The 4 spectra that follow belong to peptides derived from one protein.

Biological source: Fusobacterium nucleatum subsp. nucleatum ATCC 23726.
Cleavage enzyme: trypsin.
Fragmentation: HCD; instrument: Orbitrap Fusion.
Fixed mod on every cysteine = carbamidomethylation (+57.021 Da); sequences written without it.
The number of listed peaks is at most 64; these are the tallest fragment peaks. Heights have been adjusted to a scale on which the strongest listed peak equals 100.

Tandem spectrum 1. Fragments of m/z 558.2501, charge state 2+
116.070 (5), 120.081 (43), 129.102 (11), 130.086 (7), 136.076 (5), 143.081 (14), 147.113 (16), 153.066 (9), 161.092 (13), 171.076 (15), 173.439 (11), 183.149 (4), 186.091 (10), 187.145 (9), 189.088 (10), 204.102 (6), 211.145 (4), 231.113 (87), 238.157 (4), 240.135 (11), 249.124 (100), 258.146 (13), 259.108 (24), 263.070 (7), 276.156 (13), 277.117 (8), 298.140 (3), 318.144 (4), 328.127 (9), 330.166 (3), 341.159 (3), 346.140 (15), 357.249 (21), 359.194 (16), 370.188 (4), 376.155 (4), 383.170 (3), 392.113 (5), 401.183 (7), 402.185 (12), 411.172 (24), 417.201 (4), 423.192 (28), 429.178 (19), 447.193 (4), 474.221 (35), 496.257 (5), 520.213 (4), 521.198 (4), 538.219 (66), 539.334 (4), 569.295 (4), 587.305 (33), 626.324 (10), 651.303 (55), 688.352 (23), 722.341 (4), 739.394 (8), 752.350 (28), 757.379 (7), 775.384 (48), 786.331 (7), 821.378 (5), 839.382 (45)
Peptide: EFSTLDM[Oxidation]EK, confident
Peak annotations:
| m/z | ion |
|---|---|
| 249.124 | a2 |
| 538.219 | y4 |
| 651.303 | y5 |
| 775.384 | y7-CH4SO |
| 839.382 | y7 |
| 120.081 | immonium F |
| 474.221 | y4-CH4SO |
| 587.305 | y5-CH4SO |
| 423.192 | y3 |
| 752.350 | y6 |
| 259.108 | b2-H2O |
| 688.352 | y6-CH4SO |
| 147.113 | y1 |
| 359.194 | y3-CH4SO |
| 346.140 | b3-H2O |
| 171.076 | internal-ST-H2O |
| 258.146 | y2-H2O |
| 161.092 | internal-ST-CO |
| 276.156 | y2 |
| 129.102 | y1-H2O |
| 189.088 | internal-ST |
| 277.117 | b2 |
| 263.070 | internal-DM[Oxidation] |
| 130.086 | y1-NH3 |
| 392.113 | internal-DM[Oxidation]E |
| 821.378 | y7-H2O |
| 417.201 | internal-STLD |
| 376.155 | internal-LDM[Oxidation] |
| 520.213 | y4-H2O |
| 330.166 | internal-TLD |

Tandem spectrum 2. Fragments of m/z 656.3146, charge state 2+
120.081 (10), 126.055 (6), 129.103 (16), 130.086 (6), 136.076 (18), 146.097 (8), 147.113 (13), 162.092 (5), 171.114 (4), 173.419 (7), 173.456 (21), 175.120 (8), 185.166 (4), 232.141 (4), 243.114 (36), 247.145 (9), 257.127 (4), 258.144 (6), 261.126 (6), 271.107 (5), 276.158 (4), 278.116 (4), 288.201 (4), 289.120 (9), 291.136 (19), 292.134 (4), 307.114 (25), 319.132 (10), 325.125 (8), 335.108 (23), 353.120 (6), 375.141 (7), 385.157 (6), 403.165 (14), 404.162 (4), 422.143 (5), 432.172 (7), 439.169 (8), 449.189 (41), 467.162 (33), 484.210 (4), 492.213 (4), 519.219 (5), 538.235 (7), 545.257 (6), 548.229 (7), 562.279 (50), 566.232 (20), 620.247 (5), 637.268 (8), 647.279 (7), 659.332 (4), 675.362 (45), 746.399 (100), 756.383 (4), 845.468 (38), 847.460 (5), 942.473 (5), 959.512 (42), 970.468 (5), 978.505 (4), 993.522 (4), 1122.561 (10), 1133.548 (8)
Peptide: [Acetyl]-M[Oxidation]YNVAIIGCGR, confident
Peak annotations:
| m/z | ion |
|---|---|
| 746.399 | y7 |
| 562.279 | y5 |
| 675.362 | y6 |
| 959.512 | y9 |
| 449.189 | y4 |
| 845.468 | y8 |
| 467.162 | b3 |
| 335.108 | b2-H2O |
| 566.232 | b4 |
| 136.076 | immonium Y |
| 403.165 | b3-CH4SO |
| 289.120 | b2-CH4SO |
| 175.120 | y1 |
| 439.169 | a3 |
| 325.125 | a2 |
| 637.268 | b5 |
| 432.172 | y4-NH3 |
| 538.235 | a4 |
| 375.141 | y3-NH3 |
| 545.257 | y5-NH3 |
| 353.120 | b2 |
| 620.247 | b5-NH3 |
| 232.141 | y2 |
| 171.114 | internal-VA |
| 278.116 | internal-YN |

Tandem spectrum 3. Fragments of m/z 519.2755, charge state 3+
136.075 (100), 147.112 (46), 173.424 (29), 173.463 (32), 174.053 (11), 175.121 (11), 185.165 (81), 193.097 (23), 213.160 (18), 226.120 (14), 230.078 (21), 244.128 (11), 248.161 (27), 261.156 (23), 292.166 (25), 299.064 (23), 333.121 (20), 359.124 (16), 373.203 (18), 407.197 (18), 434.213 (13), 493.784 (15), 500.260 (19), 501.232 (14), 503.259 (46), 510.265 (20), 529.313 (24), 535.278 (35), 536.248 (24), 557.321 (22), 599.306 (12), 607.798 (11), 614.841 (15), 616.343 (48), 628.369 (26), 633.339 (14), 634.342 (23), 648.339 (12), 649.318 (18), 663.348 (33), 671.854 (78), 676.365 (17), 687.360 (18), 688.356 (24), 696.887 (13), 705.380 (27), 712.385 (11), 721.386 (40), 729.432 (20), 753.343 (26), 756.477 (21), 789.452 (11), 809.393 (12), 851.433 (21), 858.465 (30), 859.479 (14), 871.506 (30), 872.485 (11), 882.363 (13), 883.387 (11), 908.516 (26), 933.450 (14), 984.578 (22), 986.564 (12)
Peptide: YKDYKEILNQNK, confident
Peak annotations:
| m/z | ion |
|---|---|
| 136.075 | immonium Y |
| 616.343 | y5 |
| 147.112 | y1 |
| 503.259 | y4 |
| 858.465 | y7 |
| 292.166 | b2 |
| 688.356 | y11-NH3²⁺ |
| 261.156 | y2 |
| 729.432 | y6 |
| 407.197 | b3 |
| 493.784 | y8²⁺ |
| 696.887 | y11²⁺ |
| 986.564 | y8 |
| 648.339 | b10²⁺ |
| 809.393 | b6-H2O |
| 599.306 | y5-NH3 |
| 712.385 | y6-NH3 |
| 244.128 | y2-NH3 |

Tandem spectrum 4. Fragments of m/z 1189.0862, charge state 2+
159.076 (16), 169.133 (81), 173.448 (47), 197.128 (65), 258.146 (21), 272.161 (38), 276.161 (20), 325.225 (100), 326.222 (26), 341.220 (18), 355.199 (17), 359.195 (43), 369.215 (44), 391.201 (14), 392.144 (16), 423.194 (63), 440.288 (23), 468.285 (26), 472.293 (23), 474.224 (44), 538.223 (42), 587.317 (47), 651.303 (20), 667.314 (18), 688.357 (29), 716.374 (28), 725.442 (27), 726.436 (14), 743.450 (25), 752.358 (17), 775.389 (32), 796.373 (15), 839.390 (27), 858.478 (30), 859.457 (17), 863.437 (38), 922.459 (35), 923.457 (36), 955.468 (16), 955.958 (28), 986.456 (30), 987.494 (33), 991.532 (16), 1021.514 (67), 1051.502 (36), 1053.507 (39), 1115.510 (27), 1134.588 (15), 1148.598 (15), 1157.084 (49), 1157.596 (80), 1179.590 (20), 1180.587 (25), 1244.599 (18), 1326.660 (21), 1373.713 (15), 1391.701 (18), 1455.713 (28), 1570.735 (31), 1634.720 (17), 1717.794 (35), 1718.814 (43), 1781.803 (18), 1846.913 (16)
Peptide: TGLPVKFDEFKEFSTLDM[Oxidation]EK, confident
Peak annotations:
| m/z | ion |
|---|---|
| 325.225 | internal-PVK |
| 1021.514 | y17-CH4SO²⁺ |
| 423.194 | y3 |
| 474.224 | y4-CH4SO |
| 369.215 | b4 |
| 359.195 | y3-CH4SO |
| 538.223 | y4 |
| 1053.507 | y17²⁺ |
| 272.161 | b3 |
| 923.457 | y15-CH4SO²⁺ |
| 1051.502 | b18²⁺ |
| 1717.794 | y14-CH4SO |
| 922.459 | y8-CH4SO |
| 775.389 | y7-CH4SO |
| 1570.735 | y13-CH4SO |
| 858.478 | b8 |
| 986.456 | y8 |
| 688.357 | y6-CH4SO |
| 1455.713 | y12-CH4SO |
| 725.442 | b7-H2O |
| 839.390 | y7 |
| 1115.510 | y9 |
| 468.285 | b5 |
| 1180.587 | parent-NH3²⁺ |
| 743.450 | b7 |
| 440.288 | a5 |
| 472.293 | internal-PVKF |
| 1326.660 | y11-CH4SO |
| 258.146 | y2-H2O |
| 1179.590 | y10-CH4SO |
| 651.303 | y5 |
| 276.161 | y2 |
| 1391.701 | b12 |
| 341.220 | a4 |
| 1781.803 | y14 |
| 1634.720 | y13 |
| 752.358 | y6 |
| 159.076 | b2 |
| 955.468 | y15²⁺ |
| 1134.588 | b10 |
| 1373.713 | b12-H2O |
| 391.201 | internal-KFD |
| 726.436 | b7-NH3 |

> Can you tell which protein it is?
Oxidoreductase, NAD-binding domain protein (wlbA, D5RFG6).

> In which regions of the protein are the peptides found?
MYNVAIIGCGR (1-11), YKDYKEILNQNK (60-71), TGLPVKFDEFKEFSTLDMEK (340-359), EFSTLDMEK (351-359).

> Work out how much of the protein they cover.
12%, that is 43 of 359 residues.